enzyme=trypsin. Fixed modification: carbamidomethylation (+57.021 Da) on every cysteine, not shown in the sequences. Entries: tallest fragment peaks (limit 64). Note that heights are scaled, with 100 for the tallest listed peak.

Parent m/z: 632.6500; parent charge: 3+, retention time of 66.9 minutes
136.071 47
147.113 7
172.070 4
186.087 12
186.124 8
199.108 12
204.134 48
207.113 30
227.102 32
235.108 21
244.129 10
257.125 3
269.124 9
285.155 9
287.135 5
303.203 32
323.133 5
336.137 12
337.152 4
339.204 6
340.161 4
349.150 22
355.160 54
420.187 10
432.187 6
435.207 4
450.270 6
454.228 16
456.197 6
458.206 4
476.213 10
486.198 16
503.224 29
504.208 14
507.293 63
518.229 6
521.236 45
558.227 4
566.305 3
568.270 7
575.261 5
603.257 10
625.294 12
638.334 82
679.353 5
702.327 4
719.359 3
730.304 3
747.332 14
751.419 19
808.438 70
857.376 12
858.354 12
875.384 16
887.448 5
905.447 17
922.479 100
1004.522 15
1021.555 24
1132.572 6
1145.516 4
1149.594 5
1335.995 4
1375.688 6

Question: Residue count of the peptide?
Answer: Number of residues: 18.

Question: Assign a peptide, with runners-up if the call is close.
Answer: YANATPEQVNGLMGFVGK, 99%

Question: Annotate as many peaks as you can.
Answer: 147.113 y1 | 172.070 int. NG | 186.087 int. AN | 186.124 y2-H2O | 199.108 int. TP | 204.134 y2 | 207.113 a2 | 227.102 int. PE | 235.108 b2 | 257.125 int. ANA | 269.124 int. NAT-H2O | 285.155 int. NGL | 287.135 int. NAT | 303.203 y3 | 336.137 int. MGF | 337.152 int. PEQ-H2O | 349.150 b3 | 355.160 int. PEQ | 420.187 b4 | 435.207 int. MGFV | 450.270 y4 | 454.228 int. PEQV | 503.224 b5-H2O | 504.208 b5-NH3 | 507.293 y5 | 521.236 b5 | 568.270 int. PEQVN | 625.294 int. PEQVNG | 638.334 y6 | 679.353 y13-H2O++ | 730.304 b7-NH3 | 747.332 b7 | 751.419 y7 | 808.438 y8 | 857.376 b8-H2O | 858.354 b8-NH3 | 875.384 b8 | 905.447 y9-NH3 | 922.479 y9 | 1004.522 y10-NH3 | 1021.555 y10 | 1132.572 y11-NH3 | 1145.516 b11 | 1149.594 y11 | 1375.688 y13

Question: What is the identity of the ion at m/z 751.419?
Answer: The peak at m/z 751.419 is the ion y7, which here means the last 7 residues (LMGFVGK), charge 1+.

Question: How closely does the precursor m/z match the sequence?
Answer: A theoretical m/z of 632.6489 puts the error at +1.8 ppm.

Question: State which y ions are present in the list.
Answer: y1, y2, y3, y4, y5, y6, y7, y8, y9, y10, y11 and y13.

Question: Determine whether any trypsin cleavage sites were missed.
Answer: No, none.